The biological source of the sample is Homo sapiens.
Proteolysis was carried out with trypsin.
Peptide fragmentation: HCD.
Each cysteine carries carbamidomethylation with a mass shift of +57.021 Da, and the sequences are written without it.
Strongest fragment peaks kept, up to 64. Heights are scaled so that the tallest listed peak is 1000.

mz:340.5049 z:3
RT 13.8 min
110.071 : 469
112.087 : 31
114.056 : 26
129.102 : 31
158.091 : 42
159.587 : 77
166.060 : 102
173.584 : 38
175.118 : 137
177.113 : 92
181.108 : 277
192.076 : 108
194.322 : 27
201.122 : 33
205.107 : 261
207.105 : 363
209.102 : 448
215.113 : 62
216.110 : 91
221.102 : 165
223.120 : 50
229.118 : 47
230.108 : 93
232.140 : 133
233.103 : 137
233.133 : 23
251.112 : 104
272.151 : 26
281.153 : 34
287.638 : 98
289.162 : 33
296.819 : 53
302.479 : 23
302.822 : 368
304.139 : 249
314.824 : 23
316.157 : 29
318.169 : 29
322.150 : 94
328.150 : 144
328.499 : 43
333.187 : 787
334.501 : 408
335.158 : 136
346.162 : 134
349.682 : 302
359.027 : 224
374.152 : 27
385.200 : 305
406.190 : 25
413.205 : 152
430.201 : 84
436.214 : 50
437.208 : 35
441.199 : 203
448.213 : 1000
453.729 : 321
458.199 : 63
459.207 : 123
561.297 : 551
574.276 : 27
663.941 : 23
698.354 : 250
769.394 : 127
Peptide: [Acetyl]-AHAHLDTGR (99%)
Modified residues: acetylation on the N-terminus
Molecular formula: C42H66N16O14
Theoretical neutral mass: 1018.4944 Da
Mass error: -1.5 ppm
Bonds covered: 8 of 8
From protein: Neutral alpha-glucosidase AB (GANAB, Q14697)
Protein positions: 675-683
Taxon: Homo sapiens
Observed mass: 1018.493 Da
Stretches of unproven order: none
Identified fragments: 110.071 Imm-H | 112.087 Imm-R-NH3 | 114.056 b1 | 158.091 y1-NH3 | 175.118 y1 | 181.108 int(HA-CO) | 201.122 int(LD-CO) | 209.102 int(HA) | 215.113 y2-NH3 | 221.102 b4-H2O++ | 223.120 a2 | 229.118 int(LD) | 230.108 b4++ | 232.140 y2 | 233.103 b2-H2O | 251.112 b2 | 281.153 y5++ | 302.822 y8+++ | 304.139 b3-H2O | 316.157 y3-NH3 | 322.150 b3 | 333.187 y3 | 334.501 parent-H2O+++ | 335.158 b6-H2O++ | 346.162 int(HAH) | 349.682 y6++ | 385.200 y7++ | 430.201 y4-H2O | 441.199 b4-H2O | 448.213 y4 | 453.729 y8++ | 459.207 b4 | 561.297 y5 | 698.354 y6 | 769.394 y7